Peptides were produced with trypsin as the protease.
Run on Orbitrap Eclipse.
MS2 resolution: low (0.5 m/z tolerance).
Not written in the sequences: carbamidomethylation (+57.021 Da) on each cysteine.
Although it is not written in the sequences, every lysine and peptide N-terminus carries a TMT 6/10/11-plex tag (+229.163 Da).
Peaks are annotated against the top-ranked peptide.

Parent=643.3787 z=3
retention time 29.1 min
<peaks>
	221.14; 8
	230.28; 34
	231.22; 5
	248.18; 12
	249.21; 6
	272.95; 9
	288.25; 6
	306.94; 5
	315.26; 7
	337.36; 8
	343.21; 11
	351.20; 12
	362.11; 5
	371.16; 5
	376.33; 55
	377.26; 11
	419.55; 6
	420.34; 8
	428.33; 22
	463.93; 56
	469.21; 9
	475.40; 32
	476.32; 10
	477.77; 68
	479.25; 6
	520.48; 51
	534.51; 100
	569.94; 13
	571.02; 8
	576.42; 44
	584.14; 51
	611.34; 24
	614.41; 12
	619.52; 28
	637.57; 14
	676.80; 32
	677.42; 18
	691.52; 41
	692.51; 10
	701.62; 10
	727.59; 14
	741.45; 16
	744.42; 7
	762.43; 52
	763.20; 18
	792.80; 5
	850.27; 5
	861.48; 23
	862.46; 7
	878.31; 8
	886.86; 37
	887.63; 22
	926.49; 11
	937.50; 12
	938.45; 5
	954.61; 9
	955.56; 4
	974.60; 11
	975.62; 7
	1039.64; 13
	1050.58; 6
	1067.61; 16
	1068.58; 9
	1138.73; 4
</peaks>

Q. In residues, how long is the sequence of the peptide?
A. It has 14 residues.

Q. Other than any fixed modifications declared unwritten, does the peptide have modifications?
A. No, none to report.

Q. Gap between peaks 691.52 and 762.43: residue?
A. gap=70.91; residue=alanine (A); residue mass=71.04

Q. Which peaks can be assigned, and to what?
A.
376.33  y1 +K
475.40  y2 +V
576.42  y3 +T
691.52  y4 +D
762.43  y5 +A
861.48  y6 +V
974.60  y7 +L
614.41  y10(2+) +GPV
351.20  b4(2+)
428.33  b6(2+) +GP
954.61  b7 +V
477.77  b7(2+)
1067.61  b8 +L
534.51  b8(2+)
584.14  b9(2+) +V
619.52  b10(2+) +A
676.80  b11(2+) +D
727.59  b12(2+) +T
744.42  y5-18
741.45  b5-17
937.50  b7-17
1050.58  b8-17
637.57  p-18(3+)
377.26  y1+i
476.32  y2+i
692.51  y4+i
862.46  y6+i
938.45  b7-17+i
955.56  b7+i
975.62  y7+i
1068.58  b8+i

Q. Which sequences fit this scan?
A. GREEGPVLVADTVK
Confidence: very strong

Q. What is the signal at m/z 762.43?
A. Identity of m/z 762.43: y5 - the last 5 residues (ADTVK), charge 1+.

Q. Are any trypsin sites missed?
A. Missed after R2; count 1.